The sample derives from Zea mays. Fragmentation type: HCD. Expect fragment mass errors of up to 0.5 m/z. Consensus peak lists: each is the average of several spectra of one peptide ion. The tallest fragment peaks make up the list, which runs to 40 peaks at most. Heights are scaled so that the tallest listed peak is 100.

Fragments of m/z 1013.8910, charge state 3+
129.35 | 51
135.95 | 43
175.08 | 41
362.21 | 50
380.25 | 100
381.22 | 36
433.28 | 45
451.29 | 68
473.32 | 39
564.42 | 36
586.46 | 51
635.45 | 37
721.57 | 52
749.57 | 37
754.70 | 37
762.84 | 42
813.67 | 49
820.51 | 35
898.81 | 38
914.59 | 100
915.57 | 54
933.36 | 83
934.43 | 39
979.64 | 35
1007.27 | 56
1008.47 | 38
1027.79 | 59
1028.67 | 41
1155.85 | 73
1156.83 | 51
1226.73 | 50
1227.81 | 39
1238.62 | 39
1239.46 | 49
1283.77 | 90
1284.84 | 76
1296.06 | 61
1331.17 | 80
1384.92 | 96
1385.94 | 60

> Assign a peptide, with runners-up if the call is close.
ELHALANALLEHETLTGAQITNILAQVR
ID confidence: 99%

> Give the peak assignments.
y1 175.08 | b3 380.25 | b3 iso1 381.22 | b4-H2O 433.28 | b4 451.29 | y4 473.32 | b5 564.42 | y5 586.46 | b6 635.45 | b13(2+) 721.57 | y14(2+) or b7 749.57 | y7 813.67 | b8 820.51 | y8 914.59 | y8 iso1 915.57 | y17(2+) or y26(3+) 933.36 | b19(2+) 1007.27 | y9 1027.79 | y9 iso1 1028.67 | y10 1155.85 | y10 iso1 1156.83 | y11 1226.73 | y23(2+) 1238.62 | y12 1283.77 | y12 iso1 1284.84 | y25(2+) 1331.17 | y13 1384.92 | y13 iso1 1385.94

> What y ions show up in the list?
y1, y4, y5, y7, y8, y9, y10, y11, y12, y13, y23 and y25.

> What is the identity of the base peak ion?
That peak, m/z 380.25, is b3: the first 3 residues (ELH), charge 1+.

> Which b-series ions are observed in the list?
b3, b4, b5, b6, b8, b13 and b19.